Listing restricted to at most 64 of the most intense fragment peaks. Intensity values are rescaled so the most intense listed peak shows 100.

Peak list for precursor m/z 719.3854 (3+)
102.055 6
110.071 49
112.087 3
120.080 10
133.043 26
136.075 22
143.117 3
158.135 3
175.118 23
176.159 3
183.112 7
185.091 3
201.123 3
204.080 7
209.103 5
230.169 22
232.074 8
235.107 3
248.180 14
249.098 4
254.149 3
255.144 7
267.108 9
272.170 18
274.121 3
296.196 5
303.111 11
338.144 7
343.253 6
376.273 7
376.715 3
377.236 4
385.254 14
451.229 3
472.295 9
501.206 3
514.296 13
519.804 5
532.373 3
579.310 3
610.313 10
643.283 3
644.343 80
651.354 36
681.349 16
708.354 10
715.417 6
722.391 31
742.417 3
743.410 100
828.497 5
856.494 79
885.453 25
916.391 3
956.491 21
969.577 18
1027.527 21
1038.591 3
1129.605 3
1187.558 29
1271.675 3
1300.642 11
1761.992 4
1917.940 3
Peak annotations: y1 +R 175.118, y2 +P 272.170, y3 +L 385.254, y4 +E 514.296, y5 +H 651.354, y6 +A 722.391, y7 +Y 885.453, y8 +A 956.491, y9 +A 1027.527, y10 +C[+57.0215] 1187.558, y11 +I 1300.642, b1 +[+229.1629]-L 343.253, b2 +E 472.295, b4 +GD 644.343, b5 +V 743.410, b6 +I 856.494, b7 +I 969.577, b8 +C[+57.0215] 1129.605, b10 +AA 1271.675, y2-NH3 255.144, a5 715.417, a6 828.497, int(C[+57.0215]A-CO) 204.080, int(AH) 209.103, int(C[+57.0215]A) 232.074, int(AY) 235.107, int(HE-H2O) 249.098, int(HE) 267.108, int(IC[+57.0215]) 274.121, int(C[+57.0215]AA) 303.111, int(AHE) 338.144, int(AHEL) 451.229, int(YAHE) 501.206, E immonium 102.055, H immonium 110.071, R-NH3 immonium 112.087, C(cam) immonium 133.043, Y immonium 136.075, whole tag 230.169
Candidates, best first:
1. [+229.1629]-LEGDVIIC[+57.0215]AAYAHELPR: 99%
Elemental formula: C93[13C]4H155N24[15N]O28S
Monoisotopic mass: 2155.1299 Da
Precursor error: +2.1 ppm
Explained intensity: 85%
Source protein: Large ribosomal subunit protein uL18 (NEMVEDRAFT_v1g236834, A7S1I9)
Organism: Nematostella vectensis
Precursor neutral mass: 2155.134 Da

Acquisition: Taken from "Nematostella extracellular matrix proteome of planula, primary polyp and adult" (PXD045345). Sample organism: Nematostella vectensis. The protease used was trypsin. Source instrument: Q Exactive.